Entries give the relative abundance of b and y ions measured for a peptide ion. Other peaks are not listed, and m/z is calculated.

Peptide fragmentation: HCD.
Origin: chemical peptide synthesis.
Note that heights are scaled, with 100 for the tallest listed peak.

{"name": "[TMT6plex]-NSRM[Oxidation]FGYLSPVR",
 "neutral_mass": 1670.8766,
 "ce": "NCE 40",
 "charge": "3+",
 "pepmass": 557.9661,
 "data": [
  {"mz": 175.119, "intensity": 100, "ion": "y1"},
  {"mz": 186.124, "intensity": 4, "ion": "y3²⁺"},
  {"mz": 229.640, "intensity": 2, "ion": "y4²⁺"},
  {"mz": 274.187, "intensity": 3, "ion": "y2"},
  {"mz": 294.177, "intensity": 25, "ion": "b3²⁺"},
  {"mz": 344.213, "intensity": 16, "ion": "b1"},
  {"mz": 367.694, "intensity": 1, "ion": "b4²⁺"},
  {"mz": 371.240, "intensity": 24, "ion": "y3"},
  {"mz": 431.245, "intensity": 13, "ion": "b2"},
  {"mz": 458.272, "intensity": 43, "ion": "y4"},
  {"mz": 469.739, "intensity": 2, "ion": "b6²⁺"},
  {"mz": 551.271, "intensity": 10, "ion": "b7²⁺"},
  {"mz": 571.356, "intensity": 36, "ion": "y5"},
  {"mz": 587.346, "intensity": 1, "ion": "b3"},
  {"mz": 607.813, "intensity": 6, "ion": "b8²⁺"},
  {"mz": 651.329, "intensity": 7, "ion": "b9²⁺"},
  {"mz": 734.420, "intensity": 18, "ion": "y6"},
  {"mz": 749.390, "intensity": 2, "ion": "b11²⁺"},
  {"mz": 791.441, "intensity": 36, "ion": "y7"},
  {"mz": 938.509, "intensity": 23, "ion": "y8"}
]}

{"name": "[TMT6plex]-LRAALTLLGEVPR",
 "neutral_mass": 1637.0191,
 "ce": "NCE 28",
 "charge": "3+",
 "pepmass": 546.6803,
 "data": [
  {"mz": 175.119, "intensity": 9, "ion": "y1"},
  {"mz": 250.181, "intensity": 3, "ion": "b2²⁺"},
  {"mz": 272.172, "intensity": 7, "ion": "y2"},
  {"mz": 335.698, "intensity": 11, "ion": "y6²⁺"},
  {"mz": 371.240, "intensity": 44, "ion": "y3"},
  {"mz": 377.760, "intensity": 12, "ion": "b5²⁺"},
  {"mz": 428.284, "intensity": 20, "ion": "b6²⁺"},
  {"mz": 484.826, "intensity": 50, "ion": "b7²⁺"},
  {"mz": 500.283, "intensity": 6, "ion": "y4"},
  {"mz": 541.368, "intensity": 100, "ion": "b8²⁺"},
  {"mz": 557.304, "intensity": 90, "ion": "y5"},
  {"mz": 569.879, "intensity": 22, "ion": "b9²⁺"},
  {"mz": 634.400, "intensity": 100, "ion": "b10²⁺"},
  {"mz": 670.388, "intensity": 31, "ion": "y6"},
  {"mz": 683.935, "intensity": 39, "ion": "b11²⁺"},
  {"mz": 783.472, "intensity": 7, "ion": "y7"},
  {"mz": 855.561, "intensity": 4, "ion": "b6"},
  {"mz": 884.520, "intensity": 4, "ion": "y8"},
  {"mz": 968.645, "intensity": 7, "ion": "b7"}
]}

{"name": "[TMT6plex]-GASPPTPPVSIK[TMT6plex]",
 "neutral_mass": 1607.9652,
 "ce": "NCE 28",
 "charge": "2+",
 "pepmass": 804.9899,
 "data": [
  {"mz": 287.192, "intensity": 7, "ion": "b1"},
  {"mz": 358.229, "intensity": 30, "ion": "b2"},
  {"mz": 376.276, "intensity": 36, "ion": "y1"},
  {"mz": 435.287, "intensity": 14, "ion": "y6²⁺"},
  {"mz": 445.261, "intensity": 96, "ion": "b3"},
  {"mz": 489.360, "intensity": 11, "ion": "y2"},
  {"mz": 534.337, "intensity": 1, "ion": "y8²⁺"},
  {"mz": 542.314, "intensity": 3, "ion": "b4"},
  {"mz": 576.392, "intensity": 23, "ion": "y3"},
  {"mz": 582.863, "intensity": 100, "ion": "y9²⁺"},
  {"mz": 626.379, "intensity": 3, "ion": "y10²⁺"},
  {"mz": 675.460, "intensity": 1, "ion": "y4"},
  {"mz": 740.414, "intensity": 52, "ion": "b6"},
  {"mz": 772.513, "intensity": 8, "ion": "y5"},
  {"mz": 869.566, "intensity": 71, "ion": "y6"},
  {"mz": 970.613, "intensity": 4, "ion": "y7"},
  {"mz": 1033.588, "intensity": 8, "ion": "b9"},
  {"mz": 1067.666, "intensity": 12, "ion": "y8"},
  {"mz": 1120.620, "intensity": 5, "ion": "b10"},
  {"mz": 1164.719, "intensity": 40, "ion": "y9"},
  {"mz": 1233.704, "intensity": 5, "ion": "b11"},
  {"mz": 1251.751, "intensity": 9, "ion": "y10"}
]}